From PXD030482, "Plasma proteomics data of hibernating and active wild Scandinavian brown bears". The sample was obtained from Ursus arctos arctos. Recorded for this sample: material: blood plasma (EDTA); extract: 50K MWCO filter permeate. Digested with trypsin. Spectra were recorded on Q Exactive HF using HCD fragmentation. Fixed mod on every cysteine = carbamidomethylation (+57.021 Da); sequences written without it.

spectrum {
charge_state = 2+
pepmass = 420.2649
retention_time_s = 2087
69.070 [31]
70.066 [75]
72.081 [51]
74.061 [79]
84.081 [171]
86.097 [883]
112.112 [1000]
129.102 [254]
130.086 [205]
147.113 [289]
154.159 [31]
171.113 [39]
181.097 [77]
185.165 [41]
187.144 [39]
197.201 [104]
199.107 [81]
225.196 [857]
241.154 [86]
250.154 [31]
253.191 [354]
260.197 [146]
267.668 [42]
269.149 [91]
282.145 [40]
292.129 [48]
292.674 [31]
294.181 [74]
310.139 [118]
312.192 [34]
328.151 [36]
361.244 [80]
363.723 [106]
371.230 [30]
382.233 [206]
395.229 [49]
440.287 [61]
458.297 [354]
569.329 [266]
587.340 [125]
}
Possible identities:
1) [Delta:H(2)C(2)]-ILEPTLK	fairly confident, 85%
Monoisotopic mass: 838.5164 Da | Error: -1.4 ppm | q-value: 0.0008 | Measured neutral mass: 838.515 Da
Peak identities: 70.066 (immonium P); 74.061 (immonium T); 84.081 (immonium K-NH3); 86.097 (immonium L/I); 112.112 (a1); 129.102 (y1-H2O); 130.086 (y1-NH3); 147.113 (y1); 171.113 (internal PT-CO); 181.097 (internal PT-H2O); 199.107 (internal PT); 225.196 (a2); 253.191 (b2); 260.197 (y2); 294.181 (internal PTL-H2O); 310.139 (internal EPT-H2O); 312.192 (internal PTL); 328.151 (internal EPT); 361.244 (y3); 382.233 (b3); 440.287 (y4-H2O); 458.297 (y4); 569.329 (y5-H2O); 587.340 (y5)